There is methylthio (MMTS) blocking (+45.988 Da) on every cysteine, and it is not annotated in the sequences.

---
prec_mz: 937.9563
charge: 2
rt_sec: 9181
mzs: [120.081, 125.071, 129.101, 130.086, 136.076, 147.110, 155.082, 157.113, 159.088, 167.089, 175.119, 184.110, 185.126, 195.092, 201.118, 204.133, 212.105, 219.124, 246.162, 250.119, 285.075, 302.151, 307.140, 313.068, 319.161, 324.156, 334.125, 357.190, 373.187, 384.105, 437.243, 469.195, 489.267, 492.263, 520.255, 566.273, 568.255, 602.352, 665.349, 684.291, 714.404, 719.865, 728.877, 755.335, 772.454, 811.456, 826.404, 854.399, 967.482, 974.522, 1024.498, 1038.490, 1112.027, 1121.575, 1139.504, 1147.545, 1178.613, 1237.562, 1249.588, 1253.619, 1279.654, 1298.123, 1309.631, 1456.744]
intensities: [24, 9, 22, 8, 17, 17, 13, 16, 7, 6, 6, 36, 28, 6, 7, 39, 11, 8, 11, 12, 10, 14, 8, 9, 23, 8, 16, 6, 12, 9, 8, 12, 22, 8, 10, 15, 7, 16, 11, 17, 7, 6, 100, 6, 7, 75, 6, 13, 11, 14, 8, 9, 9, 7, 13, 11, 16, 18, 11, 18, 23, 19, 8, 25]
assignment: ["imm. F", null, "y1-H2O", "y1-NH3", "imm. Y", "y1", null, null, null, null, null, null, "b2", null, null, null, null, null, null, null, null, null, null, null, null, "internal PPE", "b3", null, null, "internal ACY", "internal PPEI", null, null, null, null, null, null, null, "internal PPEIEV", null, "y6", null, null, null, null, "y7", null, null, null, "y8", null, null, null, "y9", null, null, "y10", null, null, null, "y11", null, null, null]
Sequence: LACYVTGFYPPEIEVK, probability 99%
Mods: only the fixed ones
Chemical formula: C88H131N17O24S2
Theoretical neutral mass: 1873.8994 Da
Precursor mass error: -0.7 ppm
Bond coverage: 9 of 15
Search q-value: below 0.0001

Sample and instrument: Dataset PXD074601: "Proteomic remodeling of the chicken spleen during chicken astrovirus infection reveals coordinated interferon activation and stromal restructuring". The sample under study is from Gallus gallus. Sample details: strain: specific-pathogen-free White Leghorn; material: spleen; time: 4 days post-infection. For digestion, trypsin was used. Spectra were acquired on Q Exactive.